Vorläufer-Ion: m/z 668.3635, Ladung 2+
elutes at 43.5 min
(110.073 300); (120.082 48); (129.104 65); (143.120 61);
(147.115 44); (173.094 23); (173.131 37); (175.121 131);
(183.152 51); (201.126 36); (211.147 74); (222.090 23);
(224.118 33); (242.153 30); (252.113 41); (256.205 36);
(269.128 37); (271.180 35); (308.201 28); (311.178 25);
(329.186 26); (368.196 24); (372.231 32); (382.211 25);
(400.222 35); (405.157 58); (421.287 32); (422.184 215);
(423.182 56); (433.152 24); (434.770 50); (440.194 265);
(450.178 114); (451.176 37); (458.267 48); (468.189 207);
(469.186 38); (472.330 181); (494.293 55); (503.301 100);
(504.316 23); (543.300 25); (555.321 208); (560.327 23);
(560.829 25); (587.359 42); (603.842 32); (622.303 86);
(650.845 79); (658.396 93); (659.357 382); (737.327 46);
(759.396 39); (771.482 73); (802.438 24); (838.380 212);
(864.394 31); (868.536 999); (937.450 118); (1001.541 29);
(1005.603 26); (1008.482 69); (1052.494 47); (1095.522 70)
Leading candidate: ESNHPLADAILR
Confidence: 99%
Could also be: nothing close
Backbone bonds with an ion: 9 of 11 | Protein's organism: Leuconostoc gelidum | Residues the ladder does not order: A9-L11
What each peak is: 110.07 is imm H, 175.12 is y1, 183.15 is PL-CO internal, 211.15 is PL internal, 224.12 is NH-CO internal, 252.11 is NH internal, 271.18 is y2-NH3, 434.77 is y8++, 440.19 is a4, 450.18 is b4-H2O, 468.19 is b4, 472.33 is y4, 494.29 is y9-H2O++, 503.30 is y9++, 560.33 is y10++, 560.83 is y10++ isotope, 587.36 is y5, 603.84 is y11++, 658.40 is y6, 659.36 is parent-H2O++, 771.48 is y7, 864.39 is b8, 868.54 is y8, 1005.60 is y9
Likely interfering peptide: AGLSAVTDGEFNR [z=2] - 242.15 is b3, 329.19 is b4, 400.22 is b5, 622.30 is y5, 737.33 is y6, 838.38 is y7, 937.45 is y8, 1008.48 is y9, 1095.52 is y10

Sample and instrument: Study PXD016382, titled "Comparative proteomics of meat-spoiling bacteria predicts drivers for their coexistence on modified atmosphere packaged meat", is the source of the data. Conditions of this sample: material: bacterial cells; medium: meat simulation medium; time: exponential growth phase. The digestion used trypsin. Data were collected with HCD fragmentation on Q Exactive HF-X.